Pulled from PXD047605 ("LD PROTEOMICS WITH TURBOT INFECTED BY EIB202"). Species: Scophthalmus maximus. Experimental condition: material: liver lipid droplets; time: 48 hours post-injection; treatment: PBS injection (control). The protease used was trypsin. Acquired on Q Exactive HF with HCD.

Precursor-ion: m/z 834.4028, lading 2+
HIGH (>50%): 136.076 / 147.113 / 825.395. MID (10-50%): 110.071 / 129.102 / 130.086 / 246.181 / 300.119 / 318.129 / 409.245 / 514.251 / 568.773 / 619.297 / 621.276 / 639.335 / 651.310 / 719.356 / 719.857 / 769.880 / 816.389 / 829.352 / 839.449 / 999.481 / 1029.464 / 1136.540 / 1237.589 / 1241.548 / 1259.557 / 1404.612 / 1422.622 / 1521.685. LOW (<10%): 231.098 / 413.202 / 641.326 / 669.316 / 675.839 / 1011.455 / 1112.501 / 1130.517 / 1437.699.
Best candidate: ETSLTHC[+57.0215]SLTEYVK
Match confidence: almost certain, 99%
Other candidates: none close
Explained intensity: 98%
Bond coverage: 12 of 13
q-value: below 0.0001
Measured neutral mass: 1666.791 Da
Stretches of unproven order: S8-L9
Peak labels: 110.071 -> Imm-H, 129.102 -> y_1-H2O, 130.086 -> y_1-NH3, 136.076 -> Imm-Y, 147.113 -> y_1, 231.098 -> b_2, 246.181 -> y_2, 300.119 -> b_3-H2O, 318.129 -> b_3, 409.245 -> y_3, 413.202 -> b_4-H2O, 514.251 -> b_5-H2O, 568.773 -> y_9++, 619.297 -> y_10++, 621.276 -> b_11-H2O++, 639.335 -> y_5, 641.326 -> a_6, 651.310 -> b_6-H2O, 669.316 -> b_6, 675.839 -> y_11++, 719.356 -> y_12++, 719.857 -> y_12++ iso1, 769.880 -> y_13++, 825.395 -> parent-H2O++, 829.352 -> b_7, 839.449 -> y_7, 999.481 -> y_8, 1011.455 -> b_9-H2O, 1029.464 -> b_9, 1112.501 -> b_10-H2O, 1130.517 -> b_10, 1136.540 -> y_9, 1237.589 -> y_10, 1241.548 -> b_11-H2O, 1259.557 -> b_11, 1404.612 -> b_12-H2O, 1422.622 -> b_12, 1437.699 -> y_12, 1521.685 -> b_13